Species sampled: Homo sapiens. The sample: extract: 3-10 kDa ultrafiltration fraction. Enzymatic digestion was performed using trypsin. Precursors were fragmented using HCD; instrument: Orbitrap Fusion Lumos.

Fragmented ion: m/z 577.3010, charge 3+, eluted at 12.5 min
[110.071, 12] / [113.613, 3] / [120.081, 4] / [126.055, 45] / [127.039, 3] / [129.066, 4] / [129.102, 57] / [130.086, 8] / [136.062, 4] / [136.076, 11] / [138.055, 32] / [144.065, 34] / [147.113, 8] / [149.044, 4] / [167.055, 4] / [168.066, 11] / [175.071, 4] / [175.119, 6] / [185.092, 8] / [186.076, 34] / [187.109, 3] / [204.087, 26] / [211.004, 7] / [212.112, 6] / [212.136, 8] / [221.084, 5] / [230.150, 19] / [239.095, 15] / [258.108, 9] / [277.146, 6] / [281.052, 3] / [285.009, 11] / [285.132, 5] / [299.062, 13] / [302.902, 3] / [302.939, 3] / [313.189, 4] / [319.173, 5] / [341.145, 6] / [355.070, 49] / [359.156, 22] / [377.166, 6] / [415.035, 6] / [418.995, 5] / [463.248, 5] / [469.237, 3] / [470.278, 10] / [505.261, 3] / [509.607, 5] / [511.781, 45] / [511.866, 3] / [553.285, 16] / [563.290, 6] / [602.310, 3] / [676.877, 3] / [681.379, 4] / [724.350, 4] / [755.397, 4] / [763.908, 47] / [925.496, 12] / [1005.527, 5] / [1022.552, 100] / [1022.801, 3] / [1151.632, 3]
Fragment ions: 175.119 y(1), 319.173 y(3), 553.285 y(5), 277.146 y(5)^2+, 681.379 y(6), 925.496 y(8), 463.248 y(8)^2+, 1022.552 y(9), 511.781 y(9)^2+, 676.877 y(12)^2+, 175.071 b(2), 377.166 b(4), 505.261 b(5), 602.310 b(6), 1005.527 y(9)-NH3, 258.108 b(3)-H2O, 359.156 b(4)-H2O, 138.055 ox HexNAc fragment, 144.065 ox HexNAc fragment, 168.066 ox HexNAc-2H2O, 186.076 ox HexNAc-H2O, 204.087 ox HexNAc, 509.607 Y0^3+, 763.908 Y0^2+, 230.150 int. TK, 470.278 int. KPPF, 110.071 imm. H, 120.081 imm. F
ID: SSTTKPPFKPHGSR with O-linked sugar of composition HexNAc1 (+203.079 Da); the site is not settled
How sure: very likely, 90%
Competing matches: none in contention
Measured neutral mass: 1728.881 Da